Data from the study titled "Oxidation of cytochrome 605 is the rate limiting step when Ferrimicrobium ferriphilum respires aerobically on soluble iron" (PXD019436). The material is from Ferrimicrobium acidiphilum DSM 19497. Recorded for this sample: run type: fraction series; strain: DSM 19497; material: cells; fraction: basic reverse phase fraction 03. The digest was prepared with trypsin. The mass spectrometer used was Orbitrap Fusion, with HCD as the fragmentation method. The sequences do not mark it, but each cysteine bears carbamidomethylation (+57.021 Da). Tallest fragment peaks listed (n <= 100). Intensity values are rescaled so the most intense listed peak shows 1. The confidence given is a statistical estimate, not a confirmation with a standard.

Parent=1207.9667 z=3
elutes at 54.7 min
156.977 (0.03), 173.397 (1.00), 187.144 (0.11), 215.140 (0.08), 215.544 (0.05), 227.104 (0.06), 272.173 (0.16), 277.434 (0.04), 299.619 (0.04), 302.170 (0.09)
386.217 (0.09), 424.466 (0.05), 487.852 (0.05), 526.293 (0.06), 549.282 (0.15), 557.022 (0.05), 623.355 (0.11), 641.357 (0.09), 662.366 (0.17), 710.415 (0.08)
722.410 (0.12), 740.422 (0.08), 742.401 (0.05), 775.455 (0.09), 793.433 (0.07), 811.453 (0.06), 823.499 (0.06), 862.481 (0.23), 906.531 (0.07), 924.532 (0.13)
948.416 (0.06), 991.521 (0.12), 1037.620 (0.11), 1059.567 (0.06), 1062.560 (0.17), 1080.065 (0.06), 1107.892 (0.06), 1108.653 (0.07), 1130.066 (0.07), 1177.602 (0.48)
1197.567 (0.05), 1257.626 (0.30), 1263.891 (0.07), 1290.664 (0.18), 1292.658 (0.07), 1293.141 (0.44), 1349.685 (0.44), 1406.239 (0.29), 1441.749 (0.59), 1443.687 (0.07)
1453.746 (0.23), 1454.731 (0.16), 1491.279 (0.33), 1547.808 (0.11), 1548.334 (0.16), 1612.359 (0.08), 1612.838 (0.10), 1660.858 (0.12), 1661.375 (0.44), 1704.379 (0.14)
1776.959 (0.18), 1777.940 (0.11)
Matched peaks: [(272.17, "y2"), (386.22, "y3"), (549.28, "y4"), (662.37, "y5"), (775.46, "y6"), (862.48, "y7"), (991.52, "y8"), (1062.56, "y9"), (1177.60, "y10"), (1290.66, "y11"), (1453.75, "y12"), (1776.96, "y15"), (1257.63, "y21++"), (1293.14, "y22++"), (1349.69, "y23++"), (1406.24, "y24++"), (1441.75, "y25++"), (1491.28, "y26++"), (1547.81, "y27++"), (1612.36, "y28++"), (1660.86, "y29++"), (1704.38, "y30++"), (215.14, "b2"), (302.17, "b3"), (641.36, "b6"), (740.42, "b7"), (811.45, "b8"), (924.53, "b9"), (1037.62, "b10"), (1108.65, "b11"), (722.41, "b7-H2O"), (793.43, "b8-H2O"), (906.53, "b9-H2O"), (187.14, "a2"), (227.10, "internal PE")]
Peptide: TLSPELVAILACPVDHEPLLYLDAESLLYNPR
Estimated confidence: 99%
Mods: only the fixed ones; Elemental formula: C165H261N39O50S; Calculated monoisotopic mass: 3620.8800 Da; Error: -0.5 ppm; Explained intensity: 66%; Species: Ferrimicrobium acidiphilum; Precursor neutral mass: 3620.878 Da